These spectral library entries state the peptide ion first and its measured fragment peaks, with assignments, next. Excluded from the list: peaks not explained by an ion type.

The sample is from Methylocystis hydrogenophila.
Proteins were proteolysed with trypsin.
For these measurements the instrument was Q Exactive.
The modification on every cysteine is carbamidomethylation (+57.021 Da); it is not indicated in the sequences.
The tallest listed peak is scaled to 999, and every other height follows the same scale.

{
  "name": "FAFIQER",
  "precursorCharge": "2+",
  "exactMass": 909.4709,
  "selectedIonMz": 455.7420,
  "MZ": [84.045,86.097,101.071,102.055,120.081,158.093,175.119,191.118,219.113,233.165,242.150,261.159,304.161,346.691,366.180,415.193,432.220,545.304,692.372,763.410],
  "rel_int": [24,236,38,11,999,15,107,355,220,100,13,28,28,17,28,28,178,182,372,151],
  "assignment": ["immonium E-H2O","immonium L/I","immonium Q","immonium E","immonium F","y1-NH3+","y1+","a2+","b2+","internal-FI-CO","internal-IQ","internal-FI","y2+","y5++","b3+","y3-NH3+","y3+","y4+","y5+","y6+"]
}
Confidence in the match: confident, 99%

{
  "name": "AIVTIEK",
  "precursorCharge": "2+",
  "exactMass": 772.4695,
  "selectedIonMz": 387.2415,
  "MZ": [72.082,74.061,84.081,86.097,129.102,130.086,147.113,157.134,173.129,185.128,187.144,201.123,215.139,243.134,258.145,276.155,389.240,490.287,571.347,589.356],
  "rel_int": [227,72,125,829,84,33,105,999,32,287,32,62,53,38,105,165,105,187,38,435],
  "assignment": ["immonium V","immonium T","immonium K-NH3","immonium L/I","y1-H2O+","y1-NH3+","y1+","a2+","internal-VT-CO","b2+","internal-TI-CO","internal-VT","internal-TI","internal-IE","y2-H2O+","y2+","y3+","y4+","y5-H2O+","y5+"]
}
Confidence in the match: fairly confident, 90%
Runners-up: ALVTLEK - doubtful, 5%

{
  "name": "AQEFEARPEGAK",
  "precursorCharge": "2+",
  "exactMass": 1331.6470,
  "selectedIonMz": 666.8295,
  "MZ": [129.102,130.087,147.113,183.077,200.103,218.151,258.109,275.172,312.118,329.146,501.267,502.763,558.277,567.283,622.309,622.800,631.314,657.372,657.831,658.324,728.405,832.394,857.447,1004.516,1058.486,1115.543,1133.558,1158.557,1186.556],
  "rel_int": [263,222,349,491,999,102,74,204,88,308,183,147,70,292,106,344,171,115,177,115,344,149,381,598,127,174,895,89,128],
  "assignment": ["y1-H2O+","y1-NH3+","y1+","b2-NH3+","b2+","y2+","internal-QE","y3+","b3-NH3+","b3+","y5+","y9++","y10-H2O++","y10++","y11-H2O++","y11-NH3++","y11++","y6+","precursor-H2O++","precursor-NH3++","y7+","b7+","y8+","y9+","b9+","y10-H2O+","y10+","a11+","b11+"]
}
Confidence in the match: confident, 99%

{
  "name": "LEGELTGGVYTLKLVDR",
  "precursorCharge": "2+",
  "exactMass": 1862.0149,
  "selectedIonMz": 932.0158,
  "MZ": [175.119,215.139,243.134,290.149,300.156,316.114,389.214,401.204,429.197,502.301,630.399,661.383,717.918,810.948,844.525,875.484,923.017,1007.588,1163.678,1220.713,1321.751,1434.856,1620.923],
  "rel_int": [581,268,368,171,402,197,209,215,443,264,197,270,217,452,238,170,220,671,332,917,999,268,166],
  "assignment": ["y1+","a2+","b2+","y2+","b3+","internal-EGE","y3+","a4+","b4+","y4+","y5+","y12++","y13++","y15++","y7+","y16++","precursor-H2O++","y8+","y10+","y11+","y12+","y13+","y15+"]
}
Confidence in the match: confident, 99%

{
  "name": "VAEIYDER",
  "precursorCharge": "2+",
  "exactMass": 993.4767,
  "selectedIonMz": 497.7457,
  "MZ": [72.082,84.045,86.097,102.055,136.076,143.118,171.113,173.092,175.119,201.087,245.077,291.630,300.156,304.161,419.187,582.252,695.336,806.367,824.378,895.414],
  "rel_int": [999,68,256,146,115,645,587,52,281,125,58,67,217,493,109,315,428,71,583,354],
  "assignment": ["immonium V","immonium E-H2O","immonium L/I","immonium E","immonium Y","a2+","b2+","internal-AE-CO","y1+","internal-AE","internal-DE","y4++","b3+","y2+","y3+","y4+","y5+","y6-H2O+","y6+","y7+"]
}
Confidence in the match: confident, 99%

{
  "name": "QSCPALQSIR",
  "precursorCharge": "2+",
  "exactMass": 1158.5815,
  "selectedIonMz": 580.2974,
  "MZ": [84.045,86.097,101.071,133.043,175.119,188.103,198.087,216.098,288.202,358.118,359.100,375.235,376.128,392.737,456.156,472.753,503.294,527.192,571.293,616.378,687.414,784.467,944.497,1031.525],
  "rel_int": [71,268,83,421,139,66,160,107,76,152,94,119,100,254,66,97,195,64,597,176,139,999,230,85],
  "assignment": ["immonium Q-NH3","immonium L/I","a1+","immonium C(cam)","y1+","a2+","b2-H2O+","b2+","y2+","b3-H2O+","b3-NH3+","y3+","b3+","y7++","b4-NH3+","y8++","y4+","b5-NH3+","precursor-H2O++","y5+","y6+","y7+","y8+","y9+"]
}
Confidence in the match: confident, 99%